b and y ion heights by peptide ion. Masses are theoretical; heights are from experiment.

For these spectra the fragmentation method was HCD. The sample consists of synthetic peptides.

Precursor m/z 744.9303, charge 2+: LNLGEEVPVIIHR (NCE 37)
	175.1190 <20> y1
	228.1343 <61> b2
	312.1779 <11> y2
	341.2183 <4> b3
	367.7372 <3> y6(2+)
	398.2398 <1> b4
	417.2714 <1> y7(2+)
	425.2619 <10> y3
	527.2824 <1> b5
	538.3460 <8> y4
	637.4144 <3> y5
	656.3250 <1> b6
	734.4672 <100> y6
	755.3934 <1> b7
	833.5356 <23> y7
	962.5782 <21> y8
	1091.6207 <9> y9
	1148.6422 <34> y10
	1261.7263 <10> y11
	1375.7692 <1> y12

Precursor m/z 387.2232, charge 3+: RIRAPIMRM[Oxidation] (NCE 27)
	166.0532 <95> y1
	213.6504 <100> b3(2+)
	249.1690 <52> b4(2+)
	270.1924 <13> b2
	322.1544 <11> y2
	332.1695 <18> y5(2+)
	354.2374 <49> b6(2+)
	367.6880 <6> y6(2+)
	419.7576 <71> b7(2+)
	453.1948 <94> y3
	497.8082 <32> b8(2+)
	502.2806 <43> y8(2+)
	566.2789 <28> y4
	663.3317 <46> y5
	734.3688 <8> y6

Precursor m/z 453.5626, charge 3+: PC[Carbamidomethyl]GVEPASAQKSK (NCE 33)
	147.1128 <4> y1
	234.1448 <6> y2
	258.0907 <13> b2
	281.1714 <4> y5(2+)
	315.1122 <10> b3
	324.6874 <12> y6(2+)
	362.2398 <10> y3
	408.7323 <17> y8(2+)
	414.1806 <33> b4
	490.2984 <10> y4
	543.2231 <100> b5
	551.2986 <3> y11(2+)
	561.3355 <18> y5
	631.3139 <4> y12(2+)
	648.3675 <55> y6
	711.3130 <7> b7
	719.4046 <16> y7
	816.4574 <19> y8
	945.5000 <3> y9

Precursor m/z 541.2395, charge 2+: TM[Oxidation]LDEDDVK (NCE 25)
	147.1128 <7> y1
	246.1812 <26> y2
	249.0903 <45> b2
	361.2082 <4> y3
	362.1744 <10> b3
	417.1980 <1> y7(2+)
	476.2351 <4> y4
	477.2014 <3> b4
	490.7157 <13> y8(2+)
	605.2777 <9> y5
	720.3046 <31> y6
	833.3887 <100> y7
	836.2979 <10> b7
	935.3663 <2> b8
	980.4241 <5> y8

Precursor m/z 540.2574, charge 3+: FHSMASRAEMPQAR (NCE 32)
	175.1190 <6> y1
	236.1373 <1> y4(2+)
	246.1561 <1> y2
	252.1072 <1> b4(2+)
	285.1346 <27> b2
	372.1666 <2> b3
	471.2674 <4> y4
	479.7480 <1> y8(2+)
	523.2640 <3> y9(2+)
	558.7826 <4> y10(2+)
	602.3079 <3> y5
	624.3028 <16> y11(2+)
	667.8188 <100> y12(2+)
	731.3505 <2> y6
	736.3483 <5> y13(2+)
	802.3876 <3> y7

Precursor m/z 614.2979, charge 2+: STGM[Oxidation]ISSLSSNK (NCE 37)
	147.1128 <12> y1
	189.0870 <16> b2
	246.1084 <23> b3
	261.1557 <21> y2
	348.1878 <27> y3
	393.1439 <29> b4
	435.2198 <44> y4
	491.7473 <1> y9(2+)
	506.2279 <3> b5
	548.3038 <17> y5
	593.2599 <1> b6
	635.3359 <33> y6
	722.3679 <100> y7
	793.3760 <1> b8
	835.4520 <53> y8
	982.4874 <4> y9
	1039.5088 <12> y10

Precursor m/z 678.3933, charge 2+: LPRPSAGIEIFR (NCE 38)
	175.1190 <43> y1
	211.1441 <5> b2
	367.2452 <14> b3
	435.2714 <12> y3
	564.3140 <3> y4
	573.3250 <3> y10(2+)
	622.3671 <4> b6
	679.3886 <100> b7
	734.4196 <4> y6
	792.4727 <3> b8
	892.4887 <4> y8
	921.5153 <25> b9
	989.5414 <42> y9
	1034.5994 <3> b10

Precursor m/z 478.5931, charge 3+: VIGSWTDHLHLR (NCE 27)
	175.1190 <5> y1
	213.1598 <11> b2
	288.2030 <3> y2
	338.2061 <2> y5(2+)
	425.2619 <7> y3
	446.2434 <8> y7(2+)
	538.3460 <4> y4
	539.2831 <7> y8(2+)
	582.7991 <8> y9(2+)
	611.3098 <100> y10(2+)
	667.8518 <21> y11(2+)
	675.4049 <7> y5
	790.4318 <5> y6
	891.4796 <7> y7

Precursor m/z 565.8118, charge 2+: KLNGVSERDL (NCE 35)
	132.1019 <2> y1
	242.1863 <16> b2
	247.1288 <2> y2
	310.1559 <1> y5(2+)
	356.2292 <7> b3
	403.2299 <11> y3
	413.2507 <1> b4
	442.7511 <3> b8(2+)
	445.2223 <1> y8(2+)
	500.2645 <8> b9(2+)
	501.7644 <1> y9(2+)
	512.3191 <4> b5
	532.2725 <5> y4
	599.3511 <1> b6
	619.3046 <32> y5
	718.3730 <8> y6
	728.3937 <1> b7
	775.3945 <34> y7
	889.4374 <100> y8
	1002.5214 <48> y9

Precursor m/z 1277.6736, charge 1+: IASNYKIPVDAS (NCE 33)
	185.1284 <15> b2
	272.1605 <6> b3
	386.2034 <24> b4
	488.2351 <20> y5
	549.2667 <53> b5
	601.3192 <5> y6
	677.3617 <45> b6
	729.4141 <4> y7
	790.4457 <100> b7
	887.4985 <4> b8
	986.5670 <3> b9
	1172.6310 <1> b11

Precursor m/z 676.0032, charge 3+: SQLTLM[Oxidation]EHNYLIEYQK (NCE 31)
	147.1128 <11> y1
	216.0979 <100> b2
	275.1714 <11> y2
	329.1819 <9> b3
	430.2296 <3> b4
	438.2347 <20> y3
	567.2773 <23> y4
	604.3090 <7> y9(2+)
	617.2820 <1> b10(2+)
	668.8303 <3> y10(2+)
	680.3614 <15> y5
	742.3480 <18> y11(2+)
	793.4454 <8> y6
	798.8900 <20> y12(2+)
	849.4138 <40> y13(2+)
	905.9558 <50> y14(2+)
	956.5088 <8> y7
	1070.5516 <12> y8
	1207.6106 <7> y9
	1336.6532 <5> y10
	1483.6886 <1> y11

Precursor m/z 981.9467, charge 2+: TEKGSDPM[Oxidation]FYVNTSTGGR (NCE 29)
	175.1190 <3> y1
	231.0975 <7> b2
	232.1404 <2> y2
	289.1619 <4> y3
	359.1925 <3> b3
	390.2096 <4> y4
	416.2140 <8> b4
	477.2416 <7> y5
	503.2460 <10> b5
	578.2892 <9> y6
	618.2729 <100> b6
	673.3139 <8> y12(2+)
	692.3322 <21> y7
	791.4006 <16> y8
	862.3611 <2> b8
	866.9016 <31> y16(2+)
	954.4639 <20> y9
	1009.4295 <3> b9
	1101.5323 <10> y10
	1172.4928 <3> b10
	1271.5613 <4> b11
	1345.6205 <81> y12
	1460.6475 <7> y13
	1547.6794 <2> y14
	1604.7009 <12> y15

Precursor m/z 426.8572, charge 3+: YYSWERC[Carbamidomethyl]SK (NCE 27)
	147.1128 <5> y1
	234.1448 <1> y2
	275.6419 <1> y4(2+)
	327.1339 <3> b2
	340.1632 <2> y5(2+)
	394.1755 <1> y3
	414.1660 <1> b3
	433.2029 <13> y6(2+)
	476.7189 <100> y7(2+)
	550.2766 <5> y4
	558.2505 <76> y8(2+)
	679.3192 <9> y5
	865.3985 <5> y6
	952.4305 <3> y7

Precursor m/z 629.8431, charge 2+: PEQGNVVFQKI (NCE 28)
	132.1019 <5> y1
	227.1026 <92> b2
	260.1969 <100> y2
	355.1612 <59> b3
	388.2554 <25> y3
	412.1827 <8> b4
	516.7955 <8> y9(2+)
	526.2256 <21> b5
	535.3239 <83> y4
	564.2958 <9> b10(2+)
	625.2940 <79> b6
	634.3923 <44> y5
	724.3624 <70> b7
	733.4607 <13> y6
	847.5036 <9> y7
	871.4308 <31> b8
	904.5251 <53> y8
	999.4894 <39> b9
	1032.5836 <71> y9
	1127.5844 <5> b10
	1161.6262 <35> y10